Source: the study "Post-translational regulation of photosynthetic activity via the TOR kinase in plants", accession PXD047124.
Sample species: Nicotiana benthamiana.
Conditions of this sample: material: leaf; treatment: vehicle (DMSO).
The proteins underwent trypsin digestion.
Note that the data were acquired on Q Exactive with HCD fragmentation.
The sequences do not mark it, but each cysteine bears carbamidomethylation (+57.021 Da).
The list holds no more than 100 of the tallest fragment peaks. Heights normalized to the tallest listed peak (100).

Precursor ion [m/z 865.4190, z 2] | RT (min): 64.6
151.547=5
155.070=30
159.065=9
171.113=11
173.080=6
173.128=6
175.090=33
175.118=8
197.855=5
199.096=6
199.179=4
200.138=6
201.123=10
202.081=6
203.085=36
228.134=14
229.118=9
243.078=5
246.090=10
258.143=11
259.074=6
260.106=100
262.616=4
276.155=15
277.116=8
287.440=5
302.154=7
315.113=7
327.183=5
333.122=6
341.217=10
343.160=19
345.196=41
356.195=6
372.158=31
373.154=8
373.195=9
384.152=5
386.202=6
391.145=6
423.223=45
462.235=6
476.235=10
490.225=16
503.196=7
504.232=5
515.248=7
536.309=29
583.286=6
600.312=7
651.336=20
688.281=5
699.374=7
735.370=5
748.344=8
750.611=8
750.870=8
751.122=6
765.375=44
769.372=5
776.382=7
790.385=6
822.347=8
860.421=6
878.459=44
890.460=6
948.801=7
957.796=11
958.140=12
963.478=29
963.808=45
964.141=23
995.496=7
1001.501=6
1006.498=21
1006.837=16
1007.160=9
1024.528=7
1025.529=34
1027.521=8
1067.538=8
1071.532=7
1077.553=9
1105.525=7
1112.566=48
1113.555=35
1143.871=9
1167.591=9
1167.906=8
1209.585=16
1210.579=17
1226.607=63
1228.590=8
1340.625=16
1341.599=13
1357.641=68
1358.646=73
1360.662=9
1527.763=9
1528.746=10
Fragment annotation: 171.113: internal GI | 175.090: a2 | 200.138: internal IN-CO | 201.123: internal DI-CO | 202.081: internal NS | 203.085: b2 | 228.134: internal IN | 229.118: internal DI | 246.090: internal MN | 258.143: y2-H2O | 260.106: b3 | 276.155: y2 | 277.116: internal FE | 302.154: internal MGI | 315.113: internal MNS-H2O | 333.122: internal MNS | 343.160: internal IND | 345.196: a4 | 373.195: b4 | 423.223: y3 | 462.235: internal NSFI | 476.235: a5 | 504.232: b5 | 536.309: y4 | 651.336: y5 | 688.281: b7-NH3 | 748.344: y6-NH3 | 765.375: y6 | 878.459: y7 | 1025.529: y8 | 1112.566: y9 | 1209.585: y10-NH3 | 1210.579: y10-NH3 isotope | 1226.607: y10 | 1340.625: y11-NH3 | 1357.641: y11 | 1358.646: y11 isotope | 1527.763: y13
Peptide: AMGIMNSFINDIFEK, probability 0.99
PTMs: none
Formula: C77H120N18O23S2
Explained intensity: 59%
Backbone bonds with an ion: 12 of 14
Measured neutral mass: 1728.823 Da